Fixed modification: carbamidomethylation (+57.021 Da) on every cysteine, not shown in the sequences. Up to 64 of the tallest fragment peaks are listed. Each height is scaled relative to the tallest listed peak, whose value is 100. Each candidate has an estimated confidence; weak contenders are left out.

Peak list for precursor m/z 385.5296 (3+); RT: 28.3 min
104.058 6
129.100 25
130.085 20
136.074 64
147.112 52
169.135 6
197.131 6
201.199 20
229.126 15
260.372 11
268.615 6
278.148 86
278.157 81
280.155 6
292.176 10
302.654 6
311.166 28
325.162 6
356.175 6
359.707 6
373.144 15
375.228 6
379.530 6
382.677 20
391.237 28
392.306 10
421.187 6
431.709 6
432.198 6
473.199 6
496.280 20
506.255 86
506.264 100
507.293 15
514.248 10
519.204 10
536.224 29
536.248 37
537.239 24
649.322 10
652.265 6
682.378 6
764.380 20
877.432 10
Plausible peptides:
#1 YKEDLDIMK (0.70)
#2 YKEDIDLMK (0.30)
Leucine and isoleucine cannot be told apart here.
Fragment ions, taking the likeliest candidate:
| m/z | ion |
|---|---|
| 506.264 | y4 |
| 278.157 | y2 |
| 136.074 | imm Y |
| 147.112 | y1 |
| 536.224 | b4 |
| 391.237 | y3 |
| 129.100 | y1-H2O |
| 130.085 | y1-NH3 |
| 382.677 | b6^2+ |
| 292.176 | b2 |
| 519.204 | b4-NH3 |
| 649.322 | b5 |
| 877.432 | b7 |
| 268.615 | b4^2+ |
| 325.162 | b5^2+ |
| 379.530 | p-H2O^3+ |
| 432.198 | y7^2+ |

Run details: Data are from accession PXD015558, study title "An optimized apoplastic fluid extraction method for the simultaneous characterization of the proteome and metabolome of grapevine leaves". Sampled organism(s): Vitis vinifera. Apoplastic fluid from vacuum-infiltrated leaves; proteins precipitated with ammonium acetate in methanol, separated by 1D gel into two fractions, in-gel trypsin digestion; nanoLC425 Eksigent coupled to a TripleTOF 6600, search against NCBI Vitis vinifera. Digest: trypsin. The instrument in this experiment was TripleTOF 6600.